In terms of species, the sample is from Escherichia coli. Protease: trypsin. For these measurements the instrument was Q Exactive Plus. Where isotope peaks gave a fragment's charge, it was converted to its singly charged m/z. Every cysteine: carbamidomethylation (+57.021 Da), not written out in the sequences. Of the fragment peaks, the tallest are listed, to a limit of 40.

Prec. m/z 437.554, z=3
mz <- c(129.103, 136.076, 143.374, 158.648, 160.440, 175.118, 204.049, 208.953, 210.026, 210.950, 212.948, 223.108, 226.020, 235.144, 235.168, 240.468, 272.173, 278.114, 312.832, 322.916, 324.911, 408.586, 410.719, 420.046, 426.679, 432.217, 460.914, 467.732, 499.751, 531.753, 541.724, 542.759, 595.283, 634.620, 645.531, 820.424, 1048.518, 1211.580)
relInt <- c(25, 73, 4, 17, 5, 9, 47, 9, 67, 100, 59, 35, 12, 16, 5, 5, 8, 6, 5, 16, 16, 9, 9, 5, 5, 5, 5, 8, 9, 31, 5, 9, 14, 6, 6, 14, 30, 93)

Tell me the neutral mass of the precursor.
The calculation (m/z − 1.00728) × 3 returns 1309.640 Da.

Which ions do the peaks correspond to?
{"y1 +R": 175.118, "y4 +AGE": 432.217, "y5 +Y": 595.283, "y7 +PK": 820.424, "y7++": 410.719, "y9 +NN": 1048.518, "y10 +Y": 1211.580, "a2": 235.144, "Y immonium": 136.076}

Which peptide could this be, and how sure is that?
VYNNPKYAGER
Assignment confidence: 0.99

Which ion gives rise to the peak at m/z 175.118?
The ion y1 accounts for m/z 175.118: the last residue (R), charge 1+.

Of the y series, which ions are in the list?
y1, y4, y5, y7, y9 and y10.

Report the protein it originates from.
PTS system mannose-specific EIIAB component (manX, P69799), residues 229 to 239.

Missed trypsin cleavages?
Total missed: 1 (after K6).